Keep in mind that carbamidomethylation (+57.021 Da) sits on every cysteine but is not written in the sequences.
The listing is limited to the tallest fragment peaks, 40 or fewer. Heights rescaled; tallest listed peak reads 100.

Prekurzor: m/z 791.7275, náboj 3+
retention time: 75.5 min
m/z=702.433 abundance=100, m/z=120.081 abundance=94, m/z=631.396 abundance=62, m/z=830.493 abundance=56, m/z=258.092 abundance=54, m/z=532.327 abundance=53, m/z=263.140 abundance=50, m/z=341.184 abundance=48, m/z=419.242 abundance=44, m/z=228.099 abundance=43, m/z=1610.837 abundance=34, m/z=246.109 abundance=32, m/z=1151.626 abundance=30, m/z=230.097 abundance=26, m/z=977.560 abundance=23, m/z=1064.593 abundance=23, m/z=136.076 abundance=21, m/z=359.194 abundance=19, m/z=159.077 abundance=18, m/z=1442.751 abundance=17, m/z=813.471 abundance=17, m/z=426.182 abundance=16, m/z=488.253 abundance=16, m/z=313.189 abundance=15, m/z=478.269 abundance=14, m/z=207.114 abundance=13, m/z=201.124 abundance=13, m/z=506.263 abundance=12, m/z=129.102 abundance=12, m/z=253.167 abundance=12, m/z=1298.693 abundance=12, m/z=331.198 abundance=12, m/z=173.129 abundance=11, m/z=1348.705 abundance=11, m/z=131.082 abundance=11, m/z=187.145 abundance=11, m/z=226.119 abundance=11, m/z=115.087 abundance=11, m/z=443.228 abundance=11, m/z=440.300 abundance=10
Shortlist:
* SASLFPCPAGSFSSFQAVIRPF, firm
PTMs: only the fixed ones
Chemical formula: C110H161N27O30S
Calculated mass: 2372.1623 Da
Bond coverage: 16 of 21
Protein match: Galectin-3-binding protein (LOC113939239, A0A6J2FLH2)
Residues: 832-853
Taxon: Zalophus californianus
Precursor neutral mass: 2372.161 Da
Specificity: one end was not made by the enzyme
Residues whose order the peaks leave open: S1-A2, P6-C7, P8-A9, G10-S11, P21-F22
Fragment ions:
m/z=702.433 abundance=100 id=y6+, m/z=120.081 abundance=94 id=imm(F), m/z=631.396 abundance=62 id=y5+, m/z=830.493 abundance=56 id=y7+, m/z=258.092 abundance=54 id=PC internal, m/z=532.327 abundance=53 id=y4+, m/z=263.140 abundance=50 id=y2+, m/z=341.184 abundance=48 id=b4-H2O+, m/z=419.242 abundance=44 id=y3+, m/z=228.099 abundance=43 id=b3-H2O+, m/z=1610.837 abundance=34 id=y15+, m/z=246.109 abundance=32 id=b3+, m/z=1151.626 abundance=30 id=y10+, m/z=230.097 abundance=26 id=PC-CO internal, m/z=977.560 abundance=23 id=y8+, m/z=1064.593 abundance=23 id=y9+, m/z=136.076 abundance=21 id=unassigned, m/z=359.194 abundance=19 id=b4+, m/z=159.077 abundance=18 id=b2+, m/z=1442.751 abundance=17 id=y13+, m/z=813.471 abundance=17 id=y7-NH3+, m/z=426.182 abundance=16 id=PCPA internal, m/z=488.253 abundance=16 id=b5-H2O+, m/z=313.189 abundance=15 id=unassigned, m/z=478.269 abundance=14 id=a5+, m/z=207.114 abundance=13 id=unassigned, m/z=201.124 abundance=13 id=SL internal, m/z=506.263 abundance=12 id=b5+, m/z=129.102 abundance=12 id=unassigned, m/z=253.167 abundance=12 id=unassigned, m/z=1298.693 abundance=12 id=y11+, m/z=331.198 abundance=12 id=a4+, m/z=173.129 abundance=11 id=SL-CO internal, m/z=1348.705 abundance=11 id=unassigned, m/z=131.082 abundance=11 id=a2+, m/z=187.145 abundance=11 id=unassigned, m/z=226.119 abundance=11 id=PAG internal, m/z=115.087 abundance=11 id=unassigned, m/z=443.228 abundance=11 id=unassigned, m/z=440.300 abundance=10 id=AVIR internal

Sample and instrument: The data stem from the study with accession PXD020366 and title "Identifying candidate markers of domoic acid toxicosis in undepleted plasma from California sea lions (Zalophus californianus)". Sampled organism(s): Zalophus californianus. Recorded for this sample: material: plasma, undepleted. Peptides were generated by digestion with trypsin. Data were collected on Orbitrap Fusion Lumos.